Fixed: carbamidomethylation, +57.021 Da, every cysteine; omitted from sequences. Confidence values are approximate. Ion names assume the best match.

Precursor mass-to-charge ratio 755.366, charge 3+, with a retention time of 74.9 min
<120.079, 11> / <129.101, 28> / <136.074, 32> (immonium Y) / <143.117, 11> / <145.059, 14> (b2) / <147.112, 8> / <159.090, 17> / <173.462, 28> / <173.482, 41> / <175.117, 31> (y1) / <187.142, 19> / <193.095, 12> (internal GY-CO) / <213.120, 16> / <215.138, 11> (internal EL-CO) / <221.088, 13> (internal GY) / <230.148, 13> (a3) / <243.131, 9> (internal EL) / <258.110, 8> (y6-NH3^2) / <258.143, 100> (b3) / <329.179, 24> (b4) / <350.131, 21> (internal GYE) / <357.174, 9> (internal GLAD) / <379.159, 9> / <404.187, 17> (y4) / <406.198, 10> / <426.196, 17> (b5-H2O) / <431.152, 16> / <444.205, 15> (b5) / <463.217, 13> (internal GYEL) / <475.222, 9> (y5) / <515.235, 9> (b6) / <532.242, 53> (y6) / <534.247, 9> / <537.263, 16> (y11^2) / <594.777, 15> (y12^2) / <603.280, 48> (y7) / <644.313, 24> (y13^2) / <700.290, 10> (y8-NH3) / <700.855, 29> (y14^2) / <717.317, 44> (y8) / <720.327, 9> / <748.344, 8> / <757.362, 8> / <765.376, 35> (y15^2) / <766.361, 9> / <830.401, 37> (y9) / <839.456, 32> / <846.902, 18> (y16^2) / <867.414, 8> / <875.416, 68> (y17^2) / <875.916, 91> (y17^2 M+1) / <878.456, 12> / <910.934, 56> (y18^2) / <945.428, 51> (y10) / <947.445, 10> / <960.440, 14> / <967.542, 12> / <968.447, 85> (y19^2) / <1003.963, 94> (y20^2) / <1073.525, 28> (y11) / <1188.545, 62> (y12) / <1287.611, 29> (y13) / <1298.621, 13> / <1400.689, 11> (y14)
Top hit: SGLADAGYELVDKDLNAGAGGDR - 0.99
PTMs: none; Elemental formula: C94H150N28O37; Calculated mass: 2263.0717 Da; Explained intensity: 78%; Protein's organism: Labeo rohita

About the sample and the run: Source species: Labeo rohita. Sample details: material: intestine tissue; treatment: vehicle (PBS injection); time: 48 hours post infection. The protein sample was treated with trypsin for digestion. Setup: Orbitrap Fusion, HCD.